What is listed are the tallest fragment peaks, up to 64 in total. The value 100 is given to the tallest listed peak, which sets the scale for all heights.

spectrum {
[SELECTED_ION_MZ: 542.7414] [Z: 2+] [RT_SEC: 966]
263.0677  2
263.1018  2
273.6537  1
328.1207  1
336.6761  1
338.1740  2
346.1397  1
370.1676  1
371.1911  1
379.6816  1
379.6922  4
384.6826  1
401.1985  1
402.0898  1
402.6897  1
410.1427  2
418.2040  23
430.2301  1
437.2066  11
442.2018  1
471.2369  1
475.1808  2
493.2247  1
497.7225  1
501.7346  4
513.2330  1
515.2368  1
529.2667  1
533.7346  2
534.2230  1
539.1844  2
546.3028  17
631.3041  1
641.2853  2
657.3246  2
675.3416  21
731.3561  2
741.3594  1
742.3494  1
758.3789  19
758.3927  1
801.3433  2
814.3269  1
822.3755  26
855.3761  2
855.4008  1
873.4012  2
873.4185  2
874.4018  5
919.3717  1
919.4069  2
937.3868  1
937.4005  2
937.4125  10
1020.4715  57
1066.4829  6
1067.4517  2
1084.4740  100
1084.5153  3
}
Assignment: FDM[+15.9949]EKGEGR
Probability: 0.99
Mods: oxidation on M3 | Calculated mass: 1083.4655 Da | Intensity explained: 62% | Backbone bonds with an ion: 5 of 8 | Precursor neutral mass: 1083.468 Da | Stretches of unproven order: G6-R9
Fragment assignments: 263.1018 [b2], 273.6537 [y5++], 338.1740 [y6++], 346.1397 [b3-CH4SO], 402.6897 [y7-H2O++], 410.1427 [b3], 418.2040 [y4], 475.1808 [b4-CH4SO], 529.2667 [y5-NH3], 533.7346 [p-H2O++], 534.2230 [p-NH3++], 539.1844 [b4], 546.3028 [y5], 657.3246 [y6-H2O], 675.3416 [y6], 758.3789 [y7-CH4SO], 822.3755 [y7], 873.4012 [y8-CH4SO], 937.4005 [y8], 1084.4740 [p]

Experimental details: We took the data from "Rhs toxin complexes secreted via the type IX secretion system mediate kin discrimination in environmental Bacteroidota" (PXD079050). The origin of the sample is Chryseobacterium nematophagum. Cleavage enzyme: trypsin. Instrument of acquisition: timsTOF HT.